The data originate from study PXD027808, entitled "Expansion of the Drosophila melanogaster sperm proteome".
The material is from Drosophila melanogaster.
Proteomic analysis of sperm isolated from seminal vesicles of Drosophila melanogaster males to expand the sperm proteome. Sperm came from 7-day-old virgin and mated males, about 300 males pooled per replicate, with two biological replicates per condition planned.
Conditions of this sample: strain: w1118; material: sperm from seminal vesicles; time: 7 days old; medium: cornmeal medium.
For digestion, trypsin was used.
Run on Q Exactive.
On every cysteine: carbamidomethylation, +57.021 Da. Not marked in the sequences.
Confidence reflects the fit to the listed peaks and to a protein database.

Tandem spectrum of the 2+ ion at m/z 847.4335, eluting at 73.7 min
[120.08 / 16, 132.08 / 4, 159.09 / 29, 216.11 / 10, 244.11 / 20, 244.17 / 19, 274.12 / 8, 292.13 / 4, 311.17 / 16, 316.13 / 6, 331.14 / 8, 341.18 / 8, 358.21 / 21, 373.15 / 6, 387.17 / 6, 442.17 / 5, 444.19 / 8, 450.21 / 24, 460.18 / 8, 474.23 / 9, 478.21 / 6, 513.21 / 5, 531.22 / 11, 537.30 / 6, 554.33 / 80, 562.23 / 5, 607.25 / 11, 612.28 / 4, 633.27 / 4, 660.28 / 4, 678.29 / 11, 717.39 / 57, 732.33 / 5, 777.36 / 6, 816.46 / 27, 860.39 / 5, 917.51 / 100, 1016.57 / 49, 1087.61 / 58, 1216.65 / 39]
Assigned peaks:
- y8, 917.51
- y5, 554.33
- y10, 1087.61
- y6, 717.39
- y9, 1016.57
- y11, 1216.65
- immonium W, 159.09
- y7, 816.46
- a4, 450.21
- y3, 358.21
- internal-GW, 244.11
- y2, 244.17
- internal-PVN, 311.17
- immonium F, 120.08
- b6, 678.29
- b5, 607.25
- internal-GW-CO, 216.11
- internal-YPVN, 474.23
- internal-SGW, 331.14
- b3-H2O, 274.12
- internal-SGWE, 460.18
- internal-GWEA, 444.19
- y3-NH3, 341.18
- internal-WEA, 387.17
- y5-NH3, 537.30
- b4, 478.21
- internal-GWE, 373.15
- internal-WE, 316.13
- b7, 777.36
- b8-H2O, 860.39
- b6-H2O, 660.28
- b3, 292.13
Top hit: FSGWEAVTVYPVNPK [0.99]
Mods: none | Chemical formula: C81H116N18O22 | Calculated monoisotopic mass: 1692.8512 Da | Matched intensity: 94% | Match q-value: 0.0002 | Measured neutral mass: 1692.852 Da